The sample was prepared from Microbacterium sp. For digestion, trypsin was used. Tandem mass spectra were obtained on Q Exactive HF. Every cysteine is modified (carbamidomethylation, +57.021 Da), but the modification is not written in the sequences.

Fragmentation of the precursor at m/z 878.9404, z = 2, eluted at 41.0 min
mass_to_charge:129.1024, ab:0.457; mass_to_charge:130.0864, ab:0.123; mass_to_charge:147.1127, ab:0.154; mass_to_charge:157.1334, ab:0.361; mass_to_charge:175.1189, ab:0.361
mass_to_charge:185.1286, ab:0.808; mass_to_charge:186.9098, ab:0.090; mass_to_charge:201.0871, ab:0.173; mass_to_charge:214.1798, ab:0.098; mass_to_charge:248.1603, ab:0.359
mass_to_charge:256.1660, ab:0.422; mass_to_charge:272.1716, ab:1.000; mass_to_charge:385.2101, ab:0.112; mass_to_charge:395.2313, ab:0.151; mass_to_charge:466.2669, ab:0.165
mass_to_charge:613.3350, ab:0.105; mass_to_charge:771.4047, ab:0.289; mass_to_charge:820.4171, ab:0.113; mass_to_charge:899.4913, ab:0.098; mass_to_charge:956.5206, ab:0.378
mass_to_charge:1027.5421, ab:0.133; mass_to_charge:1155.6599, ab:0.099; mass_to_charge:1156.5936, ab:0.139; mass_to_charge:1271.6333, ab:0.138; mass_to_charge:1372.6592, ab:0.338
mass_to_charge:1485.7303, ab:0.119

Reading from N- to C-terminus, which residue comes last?
Lysine, K.

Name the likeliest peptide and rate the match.
1. IAAETDEAGKSAFAFTK: 99%

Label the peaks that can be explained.
129.10 (y1-H2O), 130.09 (y1-NH3), 147.11 (y1), 157.13 (a2), 185.13 (b2), 201.09 (internal AE), 248.16 (y2), 256.17 (b3), 385.21 (b4), 395.23 (y3), 466.27 (y4), 613.34 (y5), 771.40 (y7), 899.49 (y8), 956.52 (y9), 1156.59 (y11), 1271.63 (y12), 1372.66 (y13)

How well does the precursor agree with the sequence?
The expected m/z is 878.9412, making the error -1.0 ppm.

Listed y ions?
y1, y2, y3, y4, y5, y7, y8, y9, y11, y12 and y13.